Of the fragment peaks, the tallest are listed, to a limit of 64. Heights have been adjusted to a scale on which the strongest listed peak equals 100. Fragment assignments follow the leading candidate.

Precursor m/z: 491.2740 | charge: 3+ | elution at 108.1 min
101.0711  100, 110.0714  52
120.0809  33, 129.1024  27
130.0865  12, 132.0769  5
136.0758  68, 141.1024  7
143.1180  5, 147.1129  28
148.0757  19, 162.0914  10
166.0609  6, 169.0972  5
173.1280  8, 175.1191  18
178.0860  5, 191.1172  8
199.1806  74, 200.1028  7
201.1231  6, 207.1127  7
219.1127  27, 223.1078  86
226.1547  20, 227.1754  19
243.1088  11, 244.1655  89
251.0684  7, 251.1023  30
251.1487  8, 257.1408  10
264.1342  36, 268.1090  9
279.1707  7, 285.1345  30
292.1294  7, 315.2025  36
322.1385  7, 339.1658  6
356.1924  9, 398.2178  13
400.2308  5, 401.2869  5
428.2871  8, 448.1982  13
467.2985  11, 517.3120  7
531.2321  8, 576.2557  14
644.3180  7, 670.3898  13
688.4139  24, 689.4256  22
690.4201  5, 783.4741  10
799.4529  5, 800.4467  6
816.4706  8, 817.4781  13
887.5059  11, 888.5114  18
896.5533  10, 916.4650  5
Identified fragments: y1 147.11; y2 244.17; y3 315.20; y4 428.29; y6 670.39; y7 783.47; y8 896.55; y9++ 517.31; b2 292.13; b4 576.26; b7 916.47; y1-H2O 129.10; y1-NH3 130.09; y2-H2O 226.15; a1 101.07; a2 264.13; internal AP-CO 141.10; internal AP 169.10; internal LL-CO 199.18; internal LL 227.18; internal NQ 243.11; internal HL 251.15; internal FH-CO 257.14; internal FH 285.13; internal LNQ 356.19; internal FHL 398.22; internal YFH 448.20; imm. H 110.07; imm. F 120.08; imm. Y 136.08
Suggested sequence: [Carbamidomethyl]-AYFHLLNQIAPK
Conf.: 70%
Also possible: none found

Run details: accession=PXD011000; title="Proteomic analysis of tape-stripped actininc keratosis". The origin of the sample is Homo sapiens. Tape-stripped stratum corneum; RapiGest extraction with sonication and heating, TCEP reduction, iodoacetamide alkylation, trypsin digestion, Oasis HLB desalting; label-free LC-MS/MS on Q Exactive. Sample details: material: skin stratum corneum (tape strip); clinical group: actinic keratosis lesion. Digestion protease: trypsin. Instrument and fragmentation method: Q Exactive, HCD.